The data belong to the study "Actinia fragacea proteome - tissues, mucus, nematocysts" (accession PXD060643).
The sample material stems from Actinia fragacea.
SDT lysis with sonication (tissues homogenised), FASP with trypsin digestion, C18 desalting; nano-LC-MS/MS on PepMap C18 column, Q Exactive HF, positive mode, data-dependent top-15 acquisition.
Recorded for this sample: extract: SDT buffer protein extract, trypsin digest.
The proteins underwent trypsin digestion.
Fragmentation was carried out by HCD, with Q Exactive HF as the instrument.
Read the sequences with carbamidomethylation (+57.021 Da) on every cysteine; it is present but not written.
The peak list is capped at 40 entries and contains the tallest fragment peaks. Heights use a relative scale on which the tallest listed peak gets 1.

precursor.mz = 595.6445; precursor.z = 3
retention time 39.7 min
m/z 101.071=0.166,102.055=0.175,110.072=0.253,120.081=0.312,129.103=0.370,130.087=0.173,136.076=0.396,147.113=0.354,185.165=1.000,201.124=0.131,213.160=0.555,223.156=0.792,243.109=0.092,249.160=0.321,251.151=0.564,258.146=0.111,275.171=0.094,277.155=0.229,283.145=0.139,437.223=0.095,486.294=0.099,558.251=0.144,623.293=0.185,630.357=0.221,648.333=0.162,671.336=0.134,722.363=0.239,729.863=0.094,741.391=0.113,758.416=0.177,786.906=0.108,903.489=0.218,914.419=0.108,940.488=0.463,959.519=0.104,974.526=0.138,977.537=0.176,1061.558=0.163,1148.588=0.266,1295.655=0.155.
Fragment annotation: 101.071 [imm(Q)], 102.055 [imm(E)], 129.103 [y1-H2O], 130.087 [y1-NH3], 147.113 [y1], 258.146 [y2-NH3], 275.171 [y2], 558.251 [b5], 630.357 [y5], 671.336 [b6], 741.391 [y6-NH3], 758.416 [y6], 914.419 [b8]
Likeliest peptide: DKADQLENLQNQLQK
Conf.: secure, 99%
Modifications: none
Calculated mass: 1783.9064 Da
Matched intensity: 24%
Bond coverage: 7 of 14
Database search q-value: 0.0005
Order not shown by the fragments: D1-Q5, E7-N8, N11-L13
Likely also present: IVLYFSSASGNQEIKK (3+), giving 213.160 [b2], 903.489 [y8], 974.526 [y9], 1061.558 [y10], 1148.588 [y11], 1295.655 [y12]